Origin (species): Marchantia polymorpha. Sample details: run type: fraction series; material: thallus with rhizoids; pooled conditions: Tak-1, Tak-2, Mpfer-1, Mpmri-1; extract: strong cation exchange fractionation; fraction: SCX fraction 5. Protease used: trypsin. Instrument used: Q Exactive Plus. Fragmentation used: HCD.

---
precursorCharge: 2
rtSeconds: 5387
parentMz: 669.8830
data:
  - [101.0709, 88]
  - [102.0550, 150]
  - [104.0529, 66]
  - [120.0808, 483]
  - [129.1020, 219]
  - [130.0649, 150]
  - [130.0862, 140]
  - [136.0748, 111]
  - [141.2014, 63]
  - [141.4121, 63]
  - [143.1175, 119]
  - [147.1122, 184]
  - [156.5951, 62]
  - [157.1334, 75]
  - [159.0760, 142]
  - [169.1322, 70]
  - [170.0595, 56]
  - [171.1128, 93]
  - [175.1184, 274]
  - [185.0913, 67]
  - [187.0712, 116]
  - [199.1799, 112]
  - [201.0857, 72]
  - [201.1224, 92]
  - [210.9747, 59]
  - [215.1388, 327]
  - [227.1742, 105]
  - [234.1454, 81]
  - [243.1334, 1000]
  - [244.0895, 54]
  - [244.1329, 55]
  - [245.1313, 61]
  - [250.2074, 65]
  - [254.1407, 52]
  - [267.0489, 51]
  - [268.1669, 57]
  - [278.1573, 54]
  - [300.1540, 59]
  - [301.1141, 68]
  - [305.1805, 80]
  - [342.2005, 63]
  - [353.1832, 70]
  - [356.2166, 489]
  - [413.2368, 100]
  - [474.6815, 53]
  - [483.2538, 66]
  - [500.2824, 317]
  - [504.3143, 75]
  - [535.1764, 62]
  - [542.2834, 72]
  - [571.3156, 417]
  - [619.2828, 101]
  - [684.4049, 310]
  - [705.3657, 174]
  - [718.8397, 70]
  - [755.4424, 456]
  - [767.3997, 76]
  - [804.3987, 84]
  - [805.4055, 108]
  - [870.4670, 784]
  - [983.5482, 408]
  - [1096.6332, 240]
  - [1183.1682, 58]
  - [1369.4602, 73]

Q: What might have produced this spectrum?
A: IELLDAIAPLDR
Confidence: 99%

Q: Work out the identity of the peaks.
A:
* 102.06 = Imm-E
* 159.08 = int DA-CO
* 175.12 = y1
* 187.07 = int DA
* 199.18 = int LL-CO
* 215.14 = a2
* 227.17 = int LL
* 243.13 = b2
* 300.15 = int LDA
* 342.20 = int LLD
* 356.22 = b3
* 413.24 = int LLDA
* 483.25 = y4-NH3
* 500.28 = y4
* 571.32 = y5
* 684.40 = y6
* 755.44 = y7
* 870.47 = y8
* 983.55 = y9
* 1096.63 = y10